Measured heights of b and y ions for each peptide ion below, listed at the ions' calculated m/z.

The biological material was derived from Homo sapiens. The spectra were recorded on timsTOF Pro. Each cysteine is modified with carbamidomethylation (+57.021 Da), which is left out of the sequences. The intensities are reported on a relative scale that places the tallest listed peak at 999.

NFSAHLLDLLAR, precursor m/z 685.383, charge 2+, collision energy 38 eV
246.156=44 [y2]
262.119=449 [b2]
349.151=397 [b3]
359.240=92 [y3]
420.188=170 [b4]
472.324=676 [y4]
557.247=266 [b5]
587.351=689 [y5]
670.331=122 [b6]
700.435=720 [y6]
783.415=113 [b7]
813.519=999 [y7]
898.442=57 [b8]
950.578=458 [y8]
1011.526=122 [b9]
1021.615=100 [y9]
1108.647=288 [y10]
1124.610=170 [b10]
1255.716=44 [y11]

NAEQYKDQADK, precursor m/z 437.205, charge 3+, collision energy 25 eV
262.140=999 [y2]
333.177=539 [y3]
352.682=369 [y6(2+)]
434.214=392 [y7(2+)]
461.235=835 [y4]
498.243=358 [y8(2+)]
562.765=511 [y9(2+)]
576.262=409 [y5]
598.283=187 [y10(2+)]
704.357=340 [y6]
849.374=131 [b7]
867.421=250 [y7]

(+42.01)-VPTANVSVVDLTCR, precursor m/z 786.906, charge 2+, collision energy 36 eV
335.150=412 [y2]
436.197=619 [y3]
549.281=650 [y4]
664.308=896 [y5]
711.367=634 [b7]
763.377=999 [y6]
810.436=182 [b8]
862.445=412 [y7]
909.504=476 [b9]
1024.531=182 [b10]

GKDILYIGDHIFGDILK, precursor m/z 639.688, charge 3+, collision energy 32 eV
260.197=297 [y2]
301.151=806 [b3]
373.281=635 [y3]
403.245=333 [y7(2+)]
414.235=500 [b4]
471.774=270 [y8(2+)]
488.308=52 [y4]
527.319=291 [b5]
529.287=463 [y9(2+)]
545.329=255 [y5]
556.790=536 [b10(2+)]
557.798=770 [y10(2+)]
613.332=468 [b11(2+)]
614.340=999 [y11(2+)]
686.867=260 [b12(2+)]
690.382=666 [b6]
692.398=796 [y6]
695.872=401 [y12(2+)]
752.414=666 [y13(2+)]
772.891=229 [b14(2+)]
803.466=380 [b7]
805.482=239 [y7]
808.956=234 [y14(2+)]
829.433=416 [b15(2+)]
860.488=109 [b8]
866.469=385 [y15(2+)]
885.975=349 [b16(2+)]
942.541=385 [y8]
975.515=52 [b9]
1057.568=187 [y9]
1112.573=260 [b10]
1114.589=151 [y10]
1225.658=52 [b11]
1227.673=52 [y11]
1390.737=177 [y12]

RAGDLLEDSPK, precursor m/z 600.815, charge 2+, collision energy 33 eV
244.166=999 [y2]
285.167=360 [b3]
331.198=254 [y3]
400.194=817 [b4]
446.225=334 [y4]
513.278=610 [b5]
575.267=267 [y5]
626.362=673 [b6]
688.351=89 [y6]
755.405=690 [b7]
801.435=186 [y7]
870.432=880 [b8]
957.464=732 [b9]
973.484=199 [y9]
1044.521=42 [y10]
1054.516=144 [b10]

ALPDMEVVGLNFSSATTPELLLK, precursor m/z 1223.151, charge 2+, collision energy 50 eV
260.197=283 [y2]
373.281=298 [y3]
397.208=432 [b4]
486.365=671 [y4]
528.249=328 [b5]
657.291=276 [b6]
712.460=813 [y6]
756.360=686 [b7]
813.508=723 [y7]
855.428=999 [b8]
912.450=239 [b9]
914.556=75 [y8]
985.593=522 [y9]
1025.534=910 [b10]
1072.625=447 [y10]
1159.657=75 [y11]
1286.645=380 [b12]
1306.725=350 [y12]
1373.677=179 [b13]
1420.768=194 [y13]
1531.746=75 [b15]
1590.874=75 [y15]
1689.942=194 [y16]

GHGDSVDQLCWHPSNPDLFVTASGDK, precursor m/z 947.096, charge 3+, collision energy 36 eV
252.109=333 [b3]
319.161=118 [y3]
406.193=655 [y4]
454.168=999 [b5]
535.222=365 [b10(2+)]
578.278=451 [y6]
668.263=107 [b7]
677.346=107 [y7]
696.791=269 [b12(2+)]
724.357=462 [y14(2+)]
745.318=537 [b13(2+)]
796.322=387 [b8]
824.415=215 [y8]
845.855=301 [b15(2+)]
909.406=677 [b9]
1008.437=451 [b18(2+)]
1052.526=107 [y10]
1086.513=473 [y19(2+)]
1131.505=870 [b20(2+)]
1144.026=494 [y20(2+)]
1294.590=408 [y23(2+)]
1347.088=279 [b25(2+)]